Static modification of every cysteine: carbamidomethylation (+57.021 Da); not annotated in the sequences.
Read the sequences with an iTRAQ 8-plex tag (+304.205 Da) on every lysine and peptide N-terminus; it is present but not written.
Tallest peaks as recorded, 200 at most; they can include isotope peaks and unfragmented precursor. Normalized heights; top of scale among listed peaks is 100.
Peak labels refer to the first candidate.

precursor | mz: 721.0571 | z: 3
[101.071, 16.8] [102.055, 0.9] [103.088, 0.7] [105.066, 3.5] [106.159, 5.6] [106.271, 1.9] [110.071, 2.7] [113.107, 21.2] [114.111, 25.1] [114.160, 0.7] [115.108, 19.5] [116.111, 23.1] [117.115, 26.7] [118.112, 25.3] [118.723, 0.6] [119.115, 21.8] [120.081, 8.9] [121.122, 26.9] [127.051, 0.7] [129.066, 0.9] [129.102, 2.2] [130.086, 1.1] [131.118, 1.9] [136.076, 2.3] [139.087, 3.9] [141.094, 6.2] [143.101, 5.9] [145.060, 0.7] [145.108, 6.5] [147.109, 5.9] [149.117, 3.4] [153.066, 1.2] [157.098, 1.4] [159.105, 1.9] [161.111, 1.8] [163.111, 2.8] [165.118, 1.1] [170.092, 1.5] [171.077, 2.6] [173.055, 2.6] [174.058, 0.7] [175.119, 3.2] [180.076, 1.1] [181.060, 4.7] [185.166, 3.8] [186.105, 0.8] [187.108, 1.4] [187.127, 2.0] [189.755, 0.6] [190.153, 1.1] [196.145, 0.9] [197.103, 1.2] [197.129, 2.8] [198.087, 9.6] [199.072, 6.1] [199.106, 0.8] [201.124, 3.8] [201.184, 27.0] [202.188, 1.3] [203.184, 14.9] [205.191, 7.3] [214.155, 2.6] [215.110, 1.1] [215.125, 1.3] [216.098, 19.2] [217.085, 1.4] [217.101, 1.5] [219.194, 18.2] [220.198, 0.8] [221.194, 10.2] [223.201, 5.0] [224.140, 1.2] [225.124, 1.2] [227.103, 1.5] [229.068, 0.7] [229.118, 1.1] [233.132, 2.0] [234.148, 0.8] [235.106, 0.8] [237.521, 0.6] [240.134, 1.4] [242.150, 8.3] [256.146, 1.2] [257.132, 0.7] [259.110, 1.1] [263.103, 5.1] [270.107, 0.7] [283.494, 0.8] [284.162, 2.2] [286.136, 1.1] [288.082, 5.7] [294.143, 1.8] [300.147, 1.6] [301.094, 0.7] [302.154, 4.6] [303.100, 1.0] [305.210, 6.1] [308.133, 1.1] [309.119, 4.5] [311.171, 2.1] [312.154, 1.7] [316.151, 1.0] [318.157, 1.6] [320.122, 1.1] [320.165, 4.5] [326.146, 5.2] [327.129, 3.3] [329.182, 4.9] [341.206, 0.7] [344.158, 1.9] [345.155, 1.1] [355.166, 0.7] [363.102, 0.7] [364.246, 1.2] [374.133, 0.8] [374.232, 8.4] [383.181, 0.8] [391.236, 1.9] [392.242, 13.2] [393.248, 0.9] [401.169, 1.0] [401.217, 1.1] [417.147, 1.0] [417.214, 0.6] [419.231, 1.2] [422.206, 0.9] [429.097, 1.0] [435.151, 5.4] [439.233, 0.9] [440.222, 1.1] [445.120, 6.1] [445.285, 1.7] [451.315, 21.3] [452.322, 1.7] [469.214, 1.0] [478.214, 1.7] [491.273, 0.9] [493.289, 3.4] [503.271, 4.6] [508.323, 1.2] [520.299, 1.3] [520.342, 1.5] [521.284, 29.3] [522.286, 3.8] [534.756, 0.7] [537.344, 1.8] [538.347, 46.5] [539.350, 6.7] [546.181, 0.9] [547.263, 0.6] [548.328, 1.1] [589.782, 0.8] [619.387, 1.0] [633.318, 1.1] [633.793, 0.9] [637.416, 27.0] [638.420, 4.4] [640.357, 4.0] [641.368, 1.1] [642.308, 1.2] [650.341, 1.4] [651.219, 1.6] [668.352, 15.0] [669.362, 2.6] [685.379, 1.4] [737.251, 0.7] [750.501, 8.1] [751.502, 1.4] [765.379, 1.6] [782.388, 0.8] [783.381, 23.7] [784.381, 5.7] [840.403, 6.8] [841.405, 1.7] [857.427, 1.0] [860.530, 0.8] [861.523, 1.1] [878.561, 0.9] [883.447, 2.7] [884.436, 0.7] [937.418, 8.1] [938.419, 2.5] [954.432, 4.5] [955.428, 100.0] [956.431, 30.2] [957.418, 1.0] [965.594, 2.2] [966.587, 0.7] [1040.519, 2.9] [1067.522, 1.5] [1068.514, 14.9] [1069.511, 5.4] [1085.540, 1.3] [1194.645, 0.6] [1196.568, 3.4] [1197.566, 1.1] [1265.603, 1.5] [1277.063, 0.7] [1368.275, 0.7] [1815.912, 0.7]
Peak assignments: 451.315 y1 +K | 538.347 y2 +S | 637.416 y3 +V | 750.501 y4 +L | 878.561 y5 +Q | 965.594 y6 +S | 392.242 b1 +S | 521.284 b2 +E | 668.352 b3 +F | 783.381 b4 +D | 840.403 b5 +G | 955.428 b6 +D | 1068.514 b7 +L | 1196.568 b8 +Q | 520.342 y2-H2O | 861.523 y5-NH3 | 503.271 b2-H2O | 650.341 b3-H2O | 937.418 b6-H2O | 1265.603 b9-H2O | 364.246 a1 | 493.289 a2 | 640.357 a3 | 1040.519 a7 | 145.060 internal-DG-CO | 173.055 internal-DG | 187.108 internal-VS | 198.087 internal-QS-H2O | 201.124 internal-DL-CO | 214.155 internal-LQ-CO | 216.098 internal-QS | 229.118 internal-DL | 235.106 internal-FD-CO | 242.150 internal-LQ | 263.103 internal-FD | 286.136 internal-GDL | 288.082 internal-DGD | 311.171 internal-LQS-H2O | 320.122 internal-FDG | 326.146 internal-QSQ-H2O | 329.182 internal-LQS | 344.158 internal-QSQ | 401.169 internal-DGDL | 435.151 internal-FDGD | 101.071 immonium Q | 102.055 immonium E | 305.210 intact tag | 113.107 tag reporter | 114.111 tag reporter | 115.108 tag reporter | 116.111 tag reporter | 117.115 tag reporter | 118.112 tag reporter | 119.115 tag reporter | 121.122 tag reporter | 174.058 internal-DG M+1 | 217.101 internal-QS M+1 | 393.248 b1 M+1 | 452.322 y1 M+1 | 522.286 b2 M+1 | 539.350 y2 M+1 | 638.420 y3 M+1 | 641.368 a3 M+1 | 669.362 b3 M+1 | 751.502 y4 M+1 | 784.381 b4 M+1 | 841.405 b5 M+1 | 938.419 b6-H2O M+1 | 956.431 b6 M+1 | 966.587 y6 M+1 | 1069.511 b7 M+1 | 1197.566 b8 M+1
Best hit: SEFDGDLQSQLVSK
Conf.: confident
Elemental formula: C80[13C]14H153N23[15N]2O32 | Calculated monoisotopic mass: 2160.1524 Da | Precursor error: -1.3 ppm | Matched intensity: 70% | Bonds covered: 13 of 13 | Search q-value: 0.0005

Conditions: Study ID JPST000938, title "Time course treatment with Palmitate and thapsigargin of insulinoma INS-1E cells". Organism(s): Rattus rattus. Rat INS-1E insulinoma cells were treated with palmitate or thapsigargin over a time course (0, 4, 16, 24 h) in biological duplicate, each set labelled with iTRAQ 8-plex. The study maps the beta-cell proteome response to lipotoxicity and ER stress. The sample: material: INS-1E insulinoma cells; strain: INS-1E. Proteins were cut into peptides with trypsin. Instrument: LTQ Orbitrap Velos, HCD.